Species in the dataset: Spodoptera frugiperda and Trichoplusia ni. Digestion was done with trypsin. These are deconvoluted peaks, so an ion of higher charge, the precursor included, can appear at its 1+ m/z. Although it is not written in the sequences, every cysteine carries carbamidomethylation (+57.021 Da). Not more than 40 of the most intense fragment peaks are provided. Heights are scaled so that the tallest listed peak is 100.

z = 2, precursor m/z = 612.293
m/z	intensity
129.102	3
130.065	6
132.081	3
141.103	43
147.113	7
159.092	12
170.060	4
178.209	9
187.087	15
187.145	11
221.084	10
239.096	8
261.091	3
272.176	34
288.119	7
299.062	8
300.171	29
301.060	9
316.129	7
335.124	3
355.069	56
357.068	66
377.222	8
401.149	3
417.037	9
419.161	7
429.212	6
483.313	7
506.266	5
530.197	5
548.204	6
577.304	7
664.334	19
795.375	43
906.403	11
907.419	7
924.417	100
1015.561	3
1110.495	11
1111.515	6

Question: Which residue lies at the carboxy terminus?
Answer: Residue: lysine (K).

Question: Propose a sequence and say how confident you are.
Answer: LWEMSAEMVK
Probability correct: 99%
Other possibilities: nothing close

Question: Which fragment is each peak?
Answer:
129.102 y1-H2O
147.113 y1
159.092 Imm-W
261.091 int. EM
272.176 a2
288.119 int. SAE
300.171 b2
316.129 int. WE
377.222 y3
419.161 int. EMSA
429.212 b3
506.266 y4
577.304 y5
664.334 y6
795.375 y7
906.403 y8-H2O
924.417 y8
1110.495 y9

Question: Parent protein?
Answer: Retinol dehydrogenase 13-like (LOC113492849, A0A7E5VDJ6, Trichoplusia ni), residues 294 to 303; it is shared, with other genes numbering 1.

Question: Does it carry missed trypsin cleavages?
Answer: Count: 0.

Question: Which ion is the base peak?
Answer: The peak at m/z 924.417 is y8: the last 8 residues (EMSAEMVK), charge 1+.